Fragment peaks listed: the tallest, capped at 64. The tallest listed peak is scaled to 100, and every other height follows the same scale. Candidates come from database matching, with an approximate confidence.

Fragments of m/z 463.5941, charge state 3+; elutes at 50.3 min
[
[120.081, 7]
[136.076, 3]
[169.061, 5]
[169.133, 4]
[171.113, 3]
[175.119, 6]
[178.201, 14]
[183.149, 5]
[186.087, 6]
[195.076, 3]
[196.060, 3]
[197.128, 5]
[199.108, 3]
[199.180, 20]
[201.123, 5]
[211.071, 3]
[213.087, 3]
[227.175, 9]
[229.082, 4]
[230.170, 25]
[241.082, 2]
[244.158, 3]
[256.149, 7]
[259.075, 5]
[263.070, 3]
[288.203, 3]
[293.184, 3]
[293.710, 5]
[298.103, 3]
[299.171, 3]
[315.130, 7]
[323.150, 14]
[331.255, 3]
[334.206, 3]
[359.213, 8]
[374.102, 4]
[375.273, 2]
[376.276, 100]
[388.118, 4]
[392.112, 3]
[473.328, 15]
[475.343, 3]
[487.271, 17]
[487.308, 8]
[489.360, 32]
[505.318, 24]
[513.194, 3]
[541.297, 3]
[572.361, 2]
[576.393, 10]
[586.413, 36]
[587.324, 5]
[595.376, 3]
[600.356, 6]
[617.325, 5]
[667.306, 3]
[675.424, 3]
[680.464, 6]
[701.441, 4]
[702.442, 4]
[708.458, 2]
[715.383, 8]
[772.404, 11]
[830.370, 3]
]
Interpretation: LLGQEM[+15.9949]DPLK[+229.1629]
Posterior probability: 99%
PTMs: oxidation on M6 and a TMT 6/10/11-plex tag on K10; Monoisotopic mass: 1387.7584 Da; Mass error: +1.5 ppm; Matched intensity: 47%; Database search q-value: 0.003; Source protein: Kynurenine--oxoglutarate transaminase 1 (Kyat1, Q8BTY1); Residues: 83-92; Species: Mus musculus; Observed mass: 1387.760 Da; Stretches of unproven order: G3-E5
Peak identities: 376.276: y1, 489.360: y2, 586.413: y3, 293.710: y3(2+), 701.441: y4, 227.175: b2, 541.297: b5, 199.180: a2, 299.171: int. LGQ, 315.130: int. GQE, 374.102: int. EM[+15.9949]D-H2O, 392.112: int. EM[+15.9949]D, 230.170: tag ion

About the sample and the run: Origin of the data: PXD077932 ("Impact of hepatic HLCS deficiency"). Sampled organism(s): Mus musculus. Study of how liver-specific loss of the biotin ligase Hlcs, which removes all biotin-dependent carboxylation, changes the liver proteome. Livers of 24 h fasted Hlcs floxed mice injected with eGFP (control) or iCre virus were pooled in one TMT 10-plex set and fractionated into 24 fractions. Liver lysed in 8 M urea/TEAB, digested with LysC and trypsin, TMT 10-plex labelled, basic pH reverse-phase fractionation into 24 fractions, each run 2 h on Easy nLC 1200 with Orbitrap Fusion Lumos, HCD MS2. Recorded for this sample: run type: fraction series; material: liver; genotype: Hlcs floxed; time: 24 h fasted; tmt mix: eGFP-injected control and iCre-injected Hlcs liver knockout; fraction: 18. Enzyme used for proteolysis: trypsin. For these measurements the instrument was Orbitrap Fusion Lumos and fragmentation was done by HCD.